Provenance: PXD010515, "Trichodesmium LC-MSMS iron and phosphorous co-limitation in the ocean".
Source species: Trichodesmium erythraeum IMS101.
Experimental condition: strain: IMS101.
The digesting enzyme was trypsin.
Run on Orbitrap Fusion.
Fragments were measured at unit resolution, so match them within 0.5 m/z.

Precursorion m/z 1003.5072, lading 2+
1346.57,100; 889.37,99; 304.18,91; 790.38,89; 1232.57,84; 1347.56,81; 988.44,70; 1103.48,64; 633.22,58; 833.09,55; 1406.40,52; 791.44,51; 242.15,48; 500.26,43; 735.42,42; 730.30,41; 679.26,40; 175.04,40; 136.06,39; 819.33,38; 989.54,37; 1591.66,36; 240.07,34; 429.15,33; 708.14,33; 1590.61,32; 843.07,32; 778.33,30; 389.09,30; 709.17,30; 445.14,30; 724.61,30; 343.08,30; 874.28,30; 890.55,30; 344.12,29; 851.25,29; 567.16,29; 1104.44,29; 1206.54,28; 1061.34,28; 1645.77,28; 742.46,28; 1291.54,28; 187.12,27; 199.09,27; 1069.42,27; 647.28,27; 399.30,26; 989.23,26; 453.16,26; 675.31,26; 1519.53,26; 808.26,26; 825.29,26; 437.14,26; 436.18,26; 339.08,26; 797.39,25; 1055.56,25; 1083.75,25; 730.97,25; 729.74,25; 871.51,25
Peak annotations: {"y2": 175.04, "b3": 399.30, "b5": 675.31, "b6": 790.38, "b7": 889.37, "b8": 988.44, "b9": 1103.48, "b10": 1232.57, "b11": 1346.57, "b12^2": 730.30, "b14": 1645.77, "y4-H2O": 343.08, "b7-H2O": 871.51, "a2": 242.15, "a5": 647.28, "imm Y": 136.06, "b6 iso1": 791.44, "b7 iso1": 890.55, "b9 iso1": 1104.44, "b11 iso1": 1347.56}
Possible peptides:
#1 LRELYDVVDENIEGVSVG | high, 99%
Mods: none; Elemental formula: C87H140N22O32; Precursor mass error: -0.3 ppm; Share of listed intensity explained: 41%; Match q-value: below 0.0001; Source protein: magnesium chelatase (Tery_0866, Q117Q2); Measured neutral mass: 2005.000 Da; Residues the ladder does not order: L1-E3, L4-Y5, E13-G14, V15-S16, V17-G18